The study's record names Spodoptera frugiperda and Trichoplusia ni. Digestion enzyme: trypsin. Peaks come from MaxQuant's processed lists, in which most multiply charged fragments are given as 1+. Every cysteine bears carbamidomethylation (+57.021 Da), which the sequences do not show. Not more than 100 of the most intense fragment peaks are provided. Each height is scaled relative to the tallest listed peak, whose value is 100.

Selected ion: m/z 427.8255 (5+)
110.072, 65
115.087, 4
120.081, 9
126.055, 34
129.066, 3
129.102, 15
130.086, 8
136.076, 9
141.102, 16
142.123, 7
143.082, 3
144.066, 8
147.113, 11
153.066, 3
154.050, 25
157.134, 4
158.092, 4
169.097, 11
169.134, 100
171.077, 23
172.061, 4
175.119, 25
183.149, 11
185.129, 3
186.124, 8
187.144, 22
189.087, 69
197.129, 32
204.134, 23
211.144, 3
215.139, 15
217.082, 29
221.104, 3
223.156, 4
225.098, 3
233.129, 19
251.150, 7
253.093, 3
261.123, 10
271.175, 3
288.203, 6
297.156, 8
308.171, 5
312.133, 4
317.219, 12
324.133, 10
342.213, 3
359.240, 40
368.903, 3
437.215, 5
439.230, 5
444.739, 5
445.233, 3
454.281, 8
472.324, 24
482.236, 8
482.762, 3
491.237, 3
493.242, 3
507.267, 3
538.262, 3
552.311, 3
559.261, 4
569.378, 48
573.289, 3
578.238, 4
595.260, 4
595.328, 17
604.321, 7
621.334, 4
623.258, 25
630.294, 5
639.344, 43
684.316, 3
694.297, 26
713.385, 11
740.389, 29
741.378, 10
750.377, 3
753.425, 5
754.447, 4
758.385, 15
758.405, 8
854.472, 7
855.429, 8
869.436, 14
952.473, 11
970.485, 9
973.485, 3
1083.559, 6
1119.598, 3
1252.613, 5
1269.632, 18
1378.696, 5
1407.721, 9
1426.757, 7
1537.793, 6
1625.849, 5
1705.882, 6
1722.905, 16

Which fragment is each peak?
{"imm. H": 110.072, "y1-18": 129.102, "y1-17": 130.086, "y1": 147.113, "y2-18": 186.124, "a2": 189.087, "y2": 204.134, "b2": 217.082, "internal PAQ": 297.156, "internal HGL": 308.171, "y3": 317.219, "internal ADH": 324.133, "internal LADH": 437.215, "internal HGLH": 445.233, "y4": 454.281, "y9-18^2+": 482.762, "internal PAQHG": 491.237, "internal PAQHGL": 604.321, "y7": 753.425, "y8": 854.472, "y10": 1119.598, "y13": 1426.757, "y14-17": 1537.793, "y15": 1625.849, "y16-17": 1705.882, "y16": 1722.905}

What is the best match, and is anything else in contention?
SEPVPAQHGLHQTLADHIGK
Chance of being right: 99%

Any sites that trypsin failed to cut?
No missed sites.